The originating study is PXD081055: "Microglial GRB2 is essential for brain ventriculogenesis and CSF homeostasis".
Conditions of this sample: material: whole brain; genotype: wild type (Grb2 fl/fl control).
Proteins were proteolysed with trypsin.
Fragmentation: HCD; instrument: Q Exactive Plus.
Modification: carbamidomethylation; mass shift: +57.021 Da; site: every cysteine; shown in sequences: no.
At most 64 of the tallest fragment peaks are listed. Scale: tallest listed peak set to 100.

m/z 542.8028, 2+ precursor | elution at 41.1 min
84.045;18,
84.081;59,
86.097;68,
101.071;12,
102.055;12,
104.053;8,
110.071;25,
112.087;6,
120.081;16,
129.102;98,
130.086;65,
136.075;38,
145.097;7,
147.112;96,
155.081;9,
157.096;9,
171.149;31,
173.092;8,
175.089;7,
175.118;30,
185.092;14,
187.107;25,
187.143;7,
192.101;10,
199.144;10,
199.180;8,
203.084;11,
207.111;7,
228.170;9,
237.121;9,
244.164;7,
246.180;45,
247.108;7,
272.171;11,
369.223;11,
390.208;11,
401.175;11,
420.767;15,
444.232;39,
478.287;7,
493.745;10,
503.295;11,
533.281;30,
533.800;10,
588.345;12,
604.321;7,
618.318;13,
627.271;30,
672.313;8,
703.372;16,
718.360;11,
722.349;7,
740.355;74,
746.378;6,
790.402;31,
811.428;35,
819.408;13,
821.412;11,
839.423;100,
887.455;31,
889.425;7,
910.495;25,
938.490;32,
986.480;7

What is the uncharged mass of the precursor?
The value is 1083.591 Da, the product of (m/z − 1.00728) and 2.

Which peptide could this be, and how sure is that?
EDRPELVVK
Posterior probability: 99%

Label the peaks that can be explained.
147.112 = y1, 246.180 = y2, 420.767 = y7^2, 401.175 = b3, 627.271 = b5, 740.355 = b6, 839.423 = b7, 938.490 = b8, 129.102 = y1-18, 130.086 = y1-17, 228.170 = y2-18, 722.349 = b6-18, 821.412 = b7-18, 102.055 = a1, 811.428 = a7, 910.495 = a8, 533.800 = p-18^2, 171.149 = VV-28 internal, 199.144 = VV internal, 84.045 = E-18 immonium, 84.081 = K-17 immonium, 86.097 = L/I immonium, 112.087 = R-17 immonium

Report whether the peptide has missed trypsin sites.
Zero missed sites.

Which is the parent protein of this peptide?
Protein SCAI (Scai, Q8C8N2), residues 169 to 177.

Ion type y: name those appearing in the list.
y1, y2 and y7.

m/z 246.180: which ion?
That's y2 at m/z 246.180, in other words the last 2 residues (VK), charge 1+.